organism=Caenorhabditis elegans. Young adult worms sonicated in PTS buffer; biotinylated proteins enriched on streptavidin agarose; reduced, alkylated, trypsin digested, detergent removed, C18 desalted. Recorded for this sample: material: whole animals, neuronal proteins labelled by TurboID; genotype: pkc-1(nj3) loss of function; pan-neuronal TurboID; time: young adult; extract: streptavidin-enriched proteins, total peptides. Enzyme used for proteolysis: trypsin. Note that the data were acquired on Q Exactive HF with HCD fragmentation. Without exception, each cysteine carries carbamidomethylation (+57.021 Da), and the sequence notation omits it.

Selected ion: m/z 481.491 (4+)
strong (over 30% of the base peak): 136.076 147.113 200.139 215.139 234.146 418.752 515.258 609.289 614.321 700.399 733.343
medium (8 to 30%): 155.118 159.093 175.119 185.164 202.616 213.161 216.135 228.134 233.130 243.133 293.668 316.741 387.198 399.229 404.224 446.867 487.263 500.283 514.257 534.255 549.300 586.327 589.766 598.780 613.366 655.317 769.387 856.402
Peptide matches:
#1 TREQVLEDQSKPYDSK - 99%
Mods: none
Elemental formula: C81H131N23O31
Explained intensity: 62%
Bonds covered: 8 of 15
Measured neutral mass: 1921.935 Da
Residues the ladder does not order: T1-E3, D8-K11, P12-D14
Peak identities: immonium Y (136.076), y1 (147.113), internal VL-CO (185.164), internal QV-CO (200.139), internal VL (213.161), internal LE-CO (215.139), y2-H2O (216.135), internal QV (228.134), y2 (234.146), internal LE (243.133), b3 (387.198), a4 (487.263), b4 (515.258), y9^2 (534.255), y10-H2O^2 (589.766), y10^2 (598.780), y5 (609.289), b5 (614.321), y11^2 (655.317)